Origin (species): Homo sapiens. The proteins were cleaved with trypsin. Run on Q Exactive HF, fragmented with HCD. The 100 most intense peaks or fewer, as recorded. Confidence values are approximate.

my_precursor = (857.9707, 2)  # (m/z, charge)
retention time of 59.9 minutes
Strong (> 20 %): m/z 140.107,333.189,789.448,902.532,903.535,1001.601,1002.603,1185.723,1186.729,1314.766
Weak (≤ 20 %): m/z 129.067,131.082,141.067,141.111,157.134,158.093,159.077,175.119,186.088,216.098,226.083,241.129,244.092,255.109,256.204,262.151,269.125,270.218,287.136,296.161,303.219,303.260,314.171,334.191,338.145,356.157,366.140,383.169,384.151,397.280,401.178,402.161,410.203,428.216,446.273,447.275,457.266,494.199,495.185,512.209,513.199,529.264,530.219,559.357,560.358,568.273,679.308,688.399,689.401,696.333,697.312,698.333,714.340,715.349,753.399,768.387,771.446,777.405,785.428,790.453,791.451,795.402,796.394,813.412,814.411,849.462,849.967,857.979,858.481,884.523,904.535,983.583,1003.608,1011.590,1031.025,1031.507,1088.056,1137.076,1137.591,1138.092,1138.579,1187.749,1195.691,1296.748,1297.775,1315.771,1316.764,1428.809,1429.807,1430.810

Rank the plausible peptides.
- GAGTNEK[Propionyl]VLTEIIASR (0.90)

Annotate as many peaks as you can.
  129.07 b2
  131.08 internal-GT-28
  141.07 internal-GT-18
  158.09 a3
  159.08 internal-GT
  175.12 y1
  186.09 b3
  216.10 internal-TN
  226.08 internal-NE-18
  244.09 internal-NE
  262.15 y2
  269.13 b4-18
  287.14 b4
  296.16 internal-EK[Propionyl]-18
  314.17 internal-EK[Propionyl]
  333.19 y3
  334.19 y3+i
  383.17 b5-18
  384.15 b5-17
  397.28 internal-K[Propionyl]VL
  401.18 b5
  402.16 internal-GTNE
  410.20 internal-NEK[Propionyl]-18
  428.22 internal-NEK[Propionyl]
  446.27 y4
  447.28 y4+i
  457.27 internal-LTEI
  512.21 b6-18
  513.20 b6-17
  529.26 internal-TNEK[Propionyl]
  530.22 b6
  559.36 y5
  560.36 y5+i
  688.40 y6
  689.40 y6+i
  696.33 b7-18
  697.31 b7-17
  714.34 b7
  715.35 b7+i
  785.43 y14-17^2
  789.45 y7
  790.45 y7+i
  791.45 y7+2i
  795.40 b8-18
  813.41 b8
  814.41 b8+i
  849.46 precursor-17^2
  849.97 precursor-17^2+i
  884.52 y8-18
  902.53 y8
  903.54 y8+i
  904.54 y8+2i
  983.58 y9-18
  1001.60 y9
  1002.60 y9+i
  1003.61 y9+2i
  1138.58 b11-18
  1185.72 y10
  1186.73 y10+i
  1296.75 y11-18
  1314.77 y11
  1315.77 y11+i
  1316.76 y11+2i
  1428.81 y12
  1429.81 y12+i
  1430.81 y12+2i